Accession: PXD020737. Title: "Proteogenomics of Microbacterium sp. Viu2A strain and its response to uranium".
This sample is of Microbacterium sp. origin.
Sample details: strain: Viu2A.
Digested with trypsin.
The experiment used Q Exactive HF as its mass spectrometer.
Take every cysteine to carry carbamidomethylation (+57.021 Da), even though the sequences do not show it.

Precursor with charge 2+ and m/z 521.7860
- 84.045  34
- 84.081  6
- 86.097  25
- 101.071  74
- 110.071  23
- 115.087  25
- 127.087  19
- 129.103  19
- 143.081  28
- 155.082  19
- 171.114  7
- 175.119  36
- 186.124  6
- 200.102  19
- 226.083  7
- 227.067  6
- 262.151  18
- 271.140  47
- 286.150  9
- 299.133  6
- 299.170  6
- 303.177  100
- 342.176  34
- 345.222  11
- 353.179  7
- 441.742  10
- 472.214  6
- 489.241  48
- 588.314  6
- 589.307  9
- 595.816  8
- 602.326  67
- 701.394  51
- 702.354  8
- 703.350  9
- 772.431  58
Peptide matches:
#1 AAQAVIADQR | 99%
Modified residues: none
Measured neutral mass: 1041.557 Da
Order not fixed by the main ion series: A7-D8
Fragment annotation: 175.119 y1, 303.177 y2, 489.241 y4, 602.326 y5, 701.394 y6, 772.431 y7, 143.081 b2, 271.140 b3, 342.176 b4, 286.150 y2-NH3, 472.214 y4-NH3, 441.742 y8-H2O^2, 115.087 a2, 171.114 internal-AV, 200.102 internal-AQ, 299.170 internal-QAV, 84.045 immonium Q-NH3, 86.097 immonium L/I, 101.071 immonium Q